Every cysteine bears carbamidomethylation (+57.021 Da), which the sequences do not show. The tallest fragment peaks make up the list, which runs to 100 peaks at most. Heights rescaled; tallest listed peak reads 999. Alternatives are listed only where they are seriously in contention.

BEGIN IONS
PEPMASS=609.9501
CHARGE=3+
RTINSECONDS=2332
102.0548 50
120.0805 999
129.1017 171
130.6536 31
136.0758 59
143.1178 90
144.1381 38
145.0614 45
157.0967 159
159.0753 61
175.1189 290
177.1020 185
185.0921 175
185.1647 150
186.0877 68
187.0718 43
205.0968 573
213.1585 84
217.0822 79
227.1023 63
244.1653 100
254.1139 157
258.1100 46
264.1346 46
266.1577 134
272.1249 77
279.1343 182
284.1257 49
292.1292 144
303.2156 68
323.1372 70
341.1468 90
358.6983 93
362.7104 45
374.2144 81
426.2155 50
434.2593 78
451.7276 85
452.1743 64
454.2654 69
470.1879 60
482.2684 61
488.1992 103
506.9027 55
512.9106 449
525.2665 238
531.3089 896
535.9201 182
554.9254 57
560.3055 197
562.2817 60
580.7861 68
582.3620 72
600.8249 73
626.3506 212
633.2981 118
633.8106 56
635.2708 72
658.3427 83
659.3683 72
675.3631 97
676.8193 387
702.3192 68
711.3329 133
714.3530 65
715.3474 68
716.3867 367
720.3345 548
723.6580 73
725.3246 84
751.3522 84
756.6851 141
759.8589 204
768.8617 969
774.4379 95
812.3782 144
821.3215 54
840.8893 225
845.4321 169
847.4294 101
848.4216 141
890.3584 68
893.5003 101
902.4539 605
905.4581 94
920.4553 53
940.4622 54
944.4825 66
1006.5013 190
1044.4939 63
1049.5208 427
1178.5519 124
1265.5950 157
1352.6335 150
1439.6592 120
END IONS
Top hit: FGSPSSSEFGEGQPMKR
How sure: high
Other candidates: n/a
PTMs: none; Share of listed intensity explained: 70%; Cleavages seen: 16 of 16; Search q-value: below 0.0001; Species: Toxoplasma gondii; Measured neutral mass: 1826.828 Da; Order not shown by the fragments: none
Assigned peaks: 102.05 = imm E | 120.08 = imm F | 145.06 = internal GS | 157.10 = internal SP-CO | 159.08 = internal GE-CO | 175.12 = y1 | 177.10 = a2 | 185.09 = internal SP | 186.09 = internal GQ | 187.07 = internal GE | 205.10 = b2 | 217.08 = internal SE | 254.11 = internal SPS-H2O | 264.13 = a3 | 266.16 = y4^2+ | 272.12 = internal SPS | 292.13 = b3 | 303.22 = y2 | 358.70 = y6^2+ | 434.26 = y3 | 451.73 = y8^2+ | 488.20 = internal PSSSE | 512.91 = y14^3+ | 525.27 = y9^2+ | 531.31 = y4 | 580.79 = y10-H2O^2+ | 633.30 = y11^2+ | 635.27 = internal PSSSEF | 659.37 = y5 | 676.82 = y12^2+ | 711.33 = y13-H2O^2+ | 716.39 = y6 | 720.33 = y13^2+ | 759.86 = y14-H2O^2+ | 768.86 = y14^2+ | 812.38 = y15^2+ | 840.89 = y16^2+ | 845.43 = y7 | 902.45 = y8 | 1049.52 = y9 | 1178.55 = y10 | 1265.60 = y11 | 1352.63 = y12 | 1439.66 = y13

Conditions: The sample originates from Toxoplasma gondii ME49. The study asks how formin 1 (FRM1) in Toxoplasma gondii is positioned at the parasite apex and regulated during the switch from intracellular replication to motility. Proteins bound to beads, likely co-purifying with FRM1, were identified by mass spectrometry; this revealed a complex with a protein methyltransferase. Recorded for this sample: strain: ME49; extract: in-gel tryptic digest. The protein sample was treated with trypsin for digestion. Spectrometer: Orbitrap Eclipse.